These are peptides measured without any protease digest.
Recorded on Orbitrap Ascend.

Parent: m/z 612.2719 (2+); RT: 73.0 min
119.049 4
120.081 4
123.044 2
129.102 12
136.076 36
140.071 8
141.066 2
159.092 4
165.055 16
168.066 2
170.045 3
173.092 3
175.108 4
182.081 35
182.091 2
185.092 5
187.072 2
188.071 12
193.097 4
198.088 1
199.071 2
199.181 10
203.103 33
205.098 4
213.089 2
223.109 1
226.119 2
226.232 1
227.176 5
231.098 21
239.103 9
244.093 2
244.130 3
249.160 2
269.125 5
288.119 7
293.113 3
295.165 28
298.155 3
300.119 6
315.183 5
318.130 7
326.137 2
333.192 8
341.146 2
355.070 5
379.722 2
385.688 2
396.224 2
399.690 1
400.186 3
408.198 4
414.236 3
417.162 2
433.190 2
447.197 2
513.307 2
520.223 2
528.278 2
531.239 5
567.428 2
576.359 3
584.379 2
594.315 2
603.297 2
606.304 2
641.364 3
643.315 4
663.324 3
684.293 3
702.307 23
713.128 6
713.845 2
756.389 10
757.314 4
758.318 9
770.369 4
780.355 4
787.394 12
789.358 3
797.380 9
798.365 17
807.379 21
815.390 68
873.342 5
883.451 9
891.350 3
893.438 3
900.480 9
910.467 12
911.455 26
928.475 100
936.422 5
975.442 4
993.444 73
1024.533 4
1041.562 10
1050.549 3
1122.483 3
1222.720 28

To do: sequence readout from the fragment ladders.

Neutral precursor mass: 1222.529 Da, from m/z 612.2719 at charge 2+.

y series, C-terminal residue first, counted from water plus a proton (19.018):
y1 205.098: +186.080 = W
y2 333.192: +128.094 = K
y4 606.304: +273.112 = a mass that would fit S + W
y5 663.324: +57.020 = G
y7 807.379: +144.055 = a mass that would fit G + S
y8 936.422: +129.043 = E
y9 993.444: +57.022 = G
y10 1122.483: +129.039 = E
Difference between MH+ and the last y ion: 101.05 = T

Reading the b ions from the N-terminus, with a proton (1.007) as the start:
b2 231.098: +230.091 = a mass that would fit E + T, or M + V
b3 288.119: +57.021 = G
b4 417.162: +129.043 = E
b? 891.350: +474.188 = a stretch of undetermined residues
From the last b ion to the whole peptide (MH+ - H2O): 314.18 = a mass that would fit K + W

So far the sequence reads TEGE<144.055>G<273.112>KW, with masses in place of the unread parts.

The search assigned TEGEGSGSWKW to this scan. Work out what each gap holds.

- GS: calculated 144.053, observed 144.055
- SW: calculated 273.111, observed 273.112
Its calculated mass is 1222.525 Da, and the precursor gives 1222.529.

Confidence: very high
Fragment assignments:
y9	993.444
a2	203.103
b2	231.098
y7	807.379
y2	333.192
b3	288.119
y2-H2O	315.183
b9-H2O	873.342
y8	936.422
y1	205.098
y9-H2O	975.442
imm. W	159.092
y5	663.324
y10	1122.483
b9	891.350
b2-H2O	213.089
b4	417.162
y4	606.304
internal GEG	244.093
Another precursor seems to contribute: ATDKDNGILLY (2+, m/z 611.82): b2 173.092, y1 182.081, y2 295.165, b5 531.239, b7 702.307, b8 815.390, b9 928.475, b10 1041.562, y9 1050.549